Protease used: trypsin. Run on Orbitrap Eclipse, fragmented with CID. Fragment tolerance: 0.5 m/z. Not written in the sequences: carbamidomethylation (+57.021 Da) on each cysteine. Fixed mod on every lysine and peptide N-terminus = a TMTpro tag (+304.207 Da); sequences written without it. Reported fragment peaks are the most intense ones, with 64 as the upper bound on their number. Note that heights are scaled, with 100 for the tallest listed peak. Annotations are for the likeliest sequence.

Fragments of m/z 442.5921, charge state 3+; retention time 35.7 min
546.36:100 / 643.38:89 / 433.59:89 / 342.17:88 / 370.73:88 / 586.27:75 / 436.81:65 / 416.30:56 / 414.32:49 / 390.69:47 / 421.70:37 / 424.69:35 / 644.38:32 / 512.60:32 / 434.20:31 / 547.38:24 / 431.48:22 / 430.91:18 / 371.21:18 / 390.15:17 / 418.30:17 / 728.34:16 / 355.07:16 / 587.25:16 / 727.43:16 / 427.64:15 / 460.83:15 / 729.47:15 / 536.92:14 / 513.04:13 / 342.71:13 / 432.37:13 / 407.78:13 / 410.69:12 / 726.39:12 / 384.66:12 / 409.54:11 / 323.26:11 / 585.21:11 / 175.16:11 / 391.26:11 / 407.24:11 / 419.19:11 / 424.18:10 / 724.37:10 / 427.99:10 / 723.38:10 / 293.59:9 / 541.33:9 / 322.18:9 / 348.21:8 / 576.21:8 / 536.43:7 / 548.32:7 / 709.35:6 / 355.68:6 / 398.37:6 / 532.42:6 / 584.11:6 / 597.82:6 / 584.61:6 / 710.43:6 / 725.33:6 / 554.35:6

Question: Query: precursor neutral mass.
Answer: Using (m/z − 1.00728) × 3, the mass is 1324.754 Da.

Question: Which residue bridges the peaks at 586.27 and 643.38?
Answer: Subtraction gives 57.11, which matches the residue mass of glycine (G) (57.02).

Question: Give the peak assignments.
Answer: 175.16 (y1), 293.59 (y5 2+), 322.18 (y6 2+), 342.17 (b4 2+), 348.21 (a1), 370.73 (b5 2+), 390.15 (y3), 390.69 (y7 2+), 436.81 (prec-H2O 3+), 546.36 (b3), 547.38 (b3 M+1), 576.21 (b9 2+), 586.27 (y5), 587.25 (y5 M+1), 643.38 (y6), 644.38 (y6 M+1)

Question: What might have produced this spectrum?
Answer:
  AAVHGPVTNR | very strong

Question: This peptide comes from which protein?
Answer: Methylcrotonyl-CoA carboxylase biotin-containing subunit (KY5_3582c, A0A291Q9X6), residues 394 to 403.

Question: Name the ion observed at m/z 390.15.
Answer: Peak at m/z 390.15, assigned y3: the last 3 residues (TNR), charge 1+.

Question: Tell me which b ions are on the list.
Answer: b3, b4, b5 and b9.